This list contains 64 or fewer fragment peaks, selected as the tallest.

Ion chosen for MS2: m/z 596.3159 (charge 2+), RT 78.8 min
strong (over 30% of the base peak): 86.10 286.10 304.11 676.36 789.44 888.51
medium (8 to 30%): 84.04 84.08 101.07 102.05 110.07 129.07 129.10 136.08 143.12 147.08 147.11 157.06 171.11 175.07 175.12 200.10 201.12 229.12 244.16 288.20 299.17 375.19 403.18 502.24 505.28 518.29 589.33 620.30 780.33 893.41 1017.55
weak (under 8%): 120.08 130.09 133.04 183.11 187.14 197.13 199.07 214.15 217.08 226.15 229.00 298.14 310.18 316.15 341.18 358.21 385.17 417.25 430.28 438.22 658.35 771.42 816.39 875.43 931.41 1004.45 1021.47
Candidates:
* SSEVLSATELR (0.99)
Modified residues: none
Intensity explained: 62%
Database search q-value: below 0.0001
Order taken from the database: none
Fragment matches: [(84.04, "imm(E-H2O)"), (86.10, "imm(L/I)"), (102.05, "imm(E)"), (147.08, "a2"), (157.06, "b2-H2O"), (175.07, "b2"), (175.12, "y1"), (183.11, "int LS-H2O"), (199.07, "int SE-H2O"), (201.12, "int LS"), (217.08, "int SE"), (229.12, "int EV"), (286.10, "b3-H2O"), (288.20, "y2"), (298.14, "int SEV-H2O"), (304.11, "b3"), (316.15, "int SEV"), (375.19, "a4"), (385.17, "b4-H2O"), (403.18, "b4"), (417.25, "y3"), (518.29, "y4"), (589.33, "y5"), (658.35, "y6-H2O"), (676.36, "y6"), (789.44, "y7"), (888.51, "y8"), (1017.55, "y9")]

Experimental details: Species listed for the study: Macaca mulatta and Rattus norvegicus. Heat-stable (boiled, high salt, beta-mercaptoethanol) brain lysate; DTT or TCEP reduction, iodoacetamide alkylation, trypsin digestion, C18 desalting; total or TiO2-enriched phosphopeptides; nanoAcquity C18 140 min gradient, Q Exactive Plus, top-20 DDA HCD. Sample conditions: material: dorsolateral prefrontal cortex; time: 25.3 years of age; age group: aged; extract: heat-stable fraction, total lysate (unenriched). Proteins were proteolysed with trypsin.